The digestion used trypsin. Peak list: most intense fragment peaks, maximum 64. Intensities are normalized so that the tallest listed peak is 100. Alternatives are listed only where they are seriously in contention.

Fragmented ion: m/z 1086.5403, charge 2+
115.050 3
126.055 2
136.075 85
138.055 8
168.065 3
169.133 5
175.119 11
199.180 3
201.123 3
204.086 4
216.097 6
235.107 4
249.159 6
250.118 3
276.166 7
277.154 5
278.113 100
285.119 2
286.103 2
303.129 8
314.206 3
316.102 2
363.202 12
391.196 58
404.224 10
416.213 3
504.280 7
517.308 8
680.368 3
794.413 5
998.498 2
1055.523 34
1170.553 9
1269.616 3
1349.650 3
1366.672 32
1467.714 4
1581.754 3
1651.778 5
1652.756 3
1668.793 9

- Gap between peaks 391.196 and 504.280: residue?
  Here the gap is 113.084, a match for leucine or isoleucine (L/I) with its residue mass of 113.084.

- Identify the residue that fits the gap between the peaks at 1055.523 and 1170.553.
  A residue mass of 115.027, that of aspartate (D), matches the observed gap of 115.030.

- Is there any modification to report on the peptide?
  Yes. Mods: carbamylation on the N-terminus.

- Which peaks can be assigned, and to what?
  115.050	b1
136.075	imm(Y)
175.119	y1
201.123	int IS
216.097	int NT
249.159	int YL-CO
250.118	a2
276.166	y2
277.154	int YL
278.113	b2
285.119	int SNT-H2O
303.129	int SNT
314.206	int LIS
363.202	a3
391.196	b3
404.224	y3
416.213	int ISNT
504.280	b4
517.308	y4
680.368	y5
794.413	y6
998.498	y8
1055.523	y9
1170.553	y10
1269.616	y11
1349.650	y12-NH3
1366.672	y12
1467.714	y13
1581.754	y14
1651.778	y15-NH3
1668.793	y15

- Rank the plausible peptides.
  (carb)-AYLISNTPVDGGFNYIQTR [0.90]

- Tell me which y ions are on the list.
  y1, y2, y3, y4, y5, y6, y8, y9, y10, y11, y12, y13, y14 and y15.

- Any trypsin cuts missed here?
  Count: 0.

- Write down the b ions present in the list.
  b1, b2, b3 and b4.

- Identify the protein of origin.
  Prolactin-inducible protein homolog (Pip, O70417), residues 70 to 88.